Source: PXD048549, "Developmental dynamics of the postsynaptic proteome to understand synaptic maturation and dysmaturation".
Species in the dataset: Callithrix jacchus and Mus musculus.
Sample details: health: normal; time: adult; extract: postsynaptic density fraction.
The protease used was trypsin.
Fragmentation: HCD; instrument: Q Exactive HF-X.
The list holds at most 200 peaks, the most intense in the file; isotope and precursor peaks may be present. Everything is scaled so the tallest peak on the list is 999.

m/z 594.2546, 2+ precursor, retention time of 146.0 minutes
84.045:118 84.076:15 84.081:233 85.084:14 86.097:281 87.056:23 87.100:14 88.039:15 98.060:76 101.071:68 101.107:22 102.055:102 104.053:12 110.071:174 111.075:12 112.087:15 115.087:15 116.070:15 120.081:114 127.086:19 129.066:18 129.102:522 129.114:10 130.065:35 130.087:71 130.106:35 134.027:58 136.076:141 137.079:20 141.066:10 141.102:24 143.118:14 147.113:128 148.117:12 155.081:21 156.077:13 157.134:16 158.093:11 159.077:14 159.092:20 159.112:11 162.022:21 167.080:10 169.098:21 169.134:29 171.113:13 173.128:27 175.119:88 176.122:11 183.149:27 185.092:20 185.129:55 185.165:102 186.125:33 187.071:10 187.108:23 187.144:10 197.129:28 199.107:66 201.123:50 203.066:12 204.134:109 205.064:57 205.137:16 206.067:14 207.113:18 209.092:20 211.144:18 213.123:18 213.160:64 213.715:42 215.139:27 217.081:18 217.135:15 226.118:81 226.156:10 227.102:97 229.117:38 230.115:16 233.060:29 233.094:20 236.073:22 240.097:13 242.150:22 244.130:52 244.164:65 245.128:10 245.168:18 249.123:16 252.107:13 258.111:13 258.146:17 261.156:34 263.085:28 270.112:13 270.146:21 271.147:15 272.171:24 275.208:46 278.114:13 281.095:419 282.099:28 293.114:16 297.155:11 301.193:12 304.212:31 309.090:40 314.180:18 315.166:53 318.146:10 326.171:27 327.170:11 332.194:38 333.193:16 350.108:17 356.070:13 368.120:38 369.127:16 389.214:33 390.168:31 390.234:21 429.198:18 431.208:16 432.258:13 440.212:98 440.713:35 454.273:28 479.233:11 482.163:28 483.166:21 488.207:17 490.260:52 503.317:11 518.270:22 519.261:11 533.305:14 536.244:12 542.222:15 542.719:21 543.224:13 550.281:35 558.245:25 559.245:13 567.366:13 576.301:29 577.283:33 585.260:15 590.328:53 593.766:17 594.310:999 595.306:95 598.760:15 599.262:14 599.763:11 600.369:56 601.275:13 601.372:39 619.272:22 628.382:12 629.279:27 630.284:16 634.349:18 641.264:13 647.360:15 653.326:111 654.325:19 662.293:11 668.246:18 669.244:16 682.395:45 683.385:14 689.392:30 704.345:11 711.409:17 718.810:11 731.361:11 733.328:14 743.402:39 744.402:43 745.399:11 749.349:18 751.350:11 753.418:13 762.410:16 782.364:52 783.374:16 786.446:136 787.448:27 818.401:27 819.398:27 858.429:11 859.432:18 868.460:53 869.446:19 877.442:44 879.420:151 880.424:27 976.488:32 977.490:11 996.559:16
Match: C(cm)FPEYTGANK (confidence 0.99)
Mods: carboxymethylation on C1
Calculated mass: 1186.4965 Da
Precursor error: -1.5 ppm
Explained intensity: 35%
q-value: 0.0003
Neutral mass: 1186.495 Da
Peptide ends: one end was not made by the enzyme
Order not shown by the fragments: C1-F2
Matched peaks:
147.11: y1
261.16: y2
332.19: y3
389.21: y4
490.26: y5
653.33: y6
327.17: y6²⁺
782.36: y7
879.42: y8
440.21: y8²⁺
309.09: b2
129.10: y1-H2O
130.09: y1-NH3
244.13: y2-NH3
314.18: y3-H2O
315.17: y3-NH3
431.21: y8-H2O²⁺
134.03: a1
281.10: a2
230.12: internal TGA
390.17: internal PEY
619.27: internal PEYTGA
84.05: immonium E-H2O
84.08: immonium K-NH3
87.06: immonium N
101.11: immonium K
102.06: immonium E
120.08: immonium F
136.08: immonium Y
85.08: immonium K-NH3 M+1
137.08: immonium Y M+1
148.12: y1 M+1
282.10: a2 M+1
333.19: y3 M+1
440.71: y8²⁺ M+1
654.33: y6 M+1
783.37: y7 M+1
880.42: y8 M+1